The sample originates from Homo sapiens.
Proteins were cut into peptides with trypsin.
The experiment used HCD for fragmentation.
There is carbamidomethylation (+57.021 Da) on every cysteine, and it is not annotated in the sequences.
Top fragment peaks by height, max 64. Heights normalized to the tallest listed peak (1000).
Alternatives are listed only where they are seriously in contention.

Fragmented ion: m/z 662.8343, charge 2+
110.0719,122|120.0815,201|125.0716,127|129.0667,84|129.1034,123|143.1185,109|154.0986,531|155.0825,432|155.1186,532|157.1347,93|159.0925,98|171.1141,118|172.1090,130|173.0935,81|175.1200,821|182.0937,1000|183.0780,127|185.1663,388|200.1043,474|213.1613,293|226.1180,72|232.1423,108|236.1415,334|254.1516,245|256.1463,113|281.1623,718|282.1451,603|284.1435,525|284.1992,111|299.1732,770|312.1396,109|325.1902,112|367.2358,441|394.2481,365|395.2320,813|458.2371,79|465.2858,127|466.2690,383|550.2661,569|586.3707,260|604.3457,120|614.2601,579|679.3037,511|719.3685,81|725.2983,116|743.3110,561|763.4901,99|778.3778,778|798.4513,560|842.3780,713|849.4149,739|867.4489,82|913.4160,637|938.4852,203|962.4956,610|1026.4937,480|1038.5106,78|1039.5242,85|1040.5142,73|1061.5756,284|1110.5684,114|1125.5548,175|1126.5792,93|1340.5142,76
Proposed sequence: QAVLAVEYM(ox)ER
How sure: almost certain, 99%
Modifications: oxidation on M9; Chemical formula: C57H93N15O19S; Monoisotopic mass: 1323.6493 Da; Error: +3.6 ppm; Share of listed intensity explained: 66%; Protein: Matrilin-4 (MATN4, O95460); Protein positions: 451-461
Ions assigned:
- int(AV-28), 143.1185
- int(AV), 171.1141
- a(2), 172.1090
- y(1), 175.1200
- b(2)-18, 182.0937
- b(2)-17, 183.0780
- int(VL-28), 185.1663
- b(2), 200.1043
- int(VL), 213.1613
- b(3)-18, 281.1623
- b(3)-17, 282.1451
- int(AVL), 284.1992
- b(3), 299.1732
- b(4)-18, 394.2481
- b(4)-17, 395.2320
- b(5)-18, 465.2858
- b(5)-17, 466.2690
- y(4)-64, 550.2661
- y(4), 614.2601
- y(5)-18, 725.2983
- y(5), 743.3110
- y(6)-64, 778.3778
- y(6), 842.3780
- y(7)-64, 849.4149
- y(7), 913.4160
- y(8)-64, 962.4956
- y(8), 1026.4937
- y(9)-64, 1061.5756
- y(9), 1125.5548